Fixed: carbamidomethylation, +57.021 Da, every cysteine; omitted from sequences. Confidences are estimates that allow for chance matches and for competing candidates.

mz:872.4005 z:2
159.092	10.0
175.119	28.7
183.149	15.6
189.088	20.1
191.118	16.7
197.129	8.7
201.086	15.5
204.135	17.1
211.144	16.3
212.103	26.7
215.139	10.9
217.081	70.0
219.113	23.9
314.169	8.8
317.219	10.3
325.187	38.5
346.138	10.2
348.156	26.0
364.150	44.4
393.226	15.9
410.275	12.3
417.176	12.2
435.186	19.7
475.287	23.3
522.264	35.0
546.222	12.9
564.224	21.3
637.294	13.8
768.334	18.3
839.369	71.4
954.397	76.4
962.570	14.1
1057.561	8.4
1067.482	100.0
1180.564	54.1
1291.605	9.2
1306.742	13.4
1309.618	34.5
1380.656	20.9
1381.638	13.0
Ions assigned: 175.119 is y1, 393.226 is y3, 522.264 is y4, 637.294 is y5, 768.334 is y6, 839.369 is y7, 954.397 is y8, 1067.482 is y9, 1180.564 is y10, 1309.618 is y11, 1380.656 is y12, 217.081 is b2, 364.150 is b3, 435.186 is b4, 564.224 is b5, 1291.605 is y11-H2O, 346.138 is b3-H2O, 417.176 is b4-H2O, 546.222 is b5-H2O, 189.088 is a2, 191.118 is internal FA-CO, 201.086 is internal AE, 219.113 is internal FA, 314.169 is internal AEI, 348.156 is internal EFA
Hits:
- SEFAEILDAMDEAFR (confidence 99%)
Mods: none
Calculated mass: 1742.7822 Da
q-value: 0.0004
Order not shown by the fragments: S1-E2, A13-F14

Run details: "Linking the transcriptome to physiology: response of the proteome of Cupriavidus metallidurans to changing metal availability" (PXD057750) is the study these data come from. The sample under study is from Cupriavidus metallidurans CH34. Conditions of this sample: medium: Tris-buffered mineral salt medium with sodium gluconate. The protease here was trypsin. The measurements used Orbitrap Exploris 480 as the mass spectrometer and HCD for fragmentation.